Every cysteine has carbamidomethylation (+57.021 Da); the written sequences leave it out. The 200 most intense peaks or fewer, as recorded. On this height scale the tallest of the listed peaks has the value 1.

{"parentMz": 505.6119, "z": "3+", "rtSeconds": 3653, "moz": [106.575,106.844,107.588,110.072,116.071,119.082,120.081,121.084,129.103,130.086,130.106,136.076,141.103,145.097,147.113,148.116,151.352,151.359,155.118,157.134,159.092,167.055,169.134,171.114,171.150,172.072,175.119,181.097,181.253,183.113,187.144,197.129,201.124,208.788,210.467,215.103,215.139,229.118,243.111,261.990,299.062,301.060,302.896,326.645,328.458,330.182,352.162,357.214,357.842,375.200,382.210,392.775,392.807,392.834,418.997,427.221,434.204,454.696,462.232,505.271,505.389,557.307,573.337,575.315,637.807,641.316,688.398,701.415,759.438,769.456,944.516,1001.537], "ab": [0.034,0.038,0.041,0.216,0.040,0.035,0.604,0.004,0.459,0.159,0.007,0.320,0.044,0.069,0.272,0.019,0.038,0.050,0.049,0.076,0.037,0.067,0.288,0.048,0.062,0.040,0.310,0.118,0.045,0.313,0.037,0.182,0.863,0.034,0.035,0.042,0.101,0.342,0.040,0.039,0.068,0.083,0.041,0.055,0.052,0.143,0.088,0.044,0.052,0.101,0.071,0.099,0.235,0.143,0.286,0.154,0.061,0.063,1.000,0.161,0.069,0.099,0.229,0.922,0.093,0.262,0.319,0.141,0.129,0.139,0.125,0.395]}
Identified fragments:
  172.072 GGG internal
  175.119 y1
  187.144 LT-CO internal
  197.129 LT-H2O internal
  201.124 a2
  215.139 LT internal
  229.118 b2
  243.111 AGGG internal
  375.200 y3
  462.232 y4
  557.307 y5-H2O
  575.315 y5
  688.398 y6
  759.438 y7
  944.516 y10
  1001.537 y11
Call: DILTAGGGAALLSAER, confident
Mods: none
Formula: C64H111N19O23
Theoretical neutral mass: 1513.8100 Da
Share of listed intensity explained: 43%
Bond coverage: 9 of 15
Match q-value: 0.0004
Measured neutral mass: 1513.814 Da
Residues whose order the peaks leave open: D1-I2, L3-A5, G7-A9, A14-E15

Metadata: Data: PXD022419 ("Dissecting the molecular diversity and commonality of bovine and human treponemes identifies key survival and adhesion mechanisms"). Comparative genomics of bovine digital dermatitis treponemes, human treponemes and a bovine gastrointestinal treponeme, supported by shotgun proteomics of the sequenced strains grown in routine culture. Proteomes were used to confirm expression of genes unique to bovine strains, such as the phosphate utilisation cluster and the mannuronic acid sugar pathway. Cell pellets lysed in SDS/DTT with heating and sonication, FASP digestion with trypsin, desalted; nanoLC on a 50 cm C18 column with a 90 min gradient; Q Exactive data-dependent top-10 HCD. Conditions of this sample: organism: Treponema phagedenis; material: cell pellet. For digestion, trypsin was used. The instrument was Q Exactive.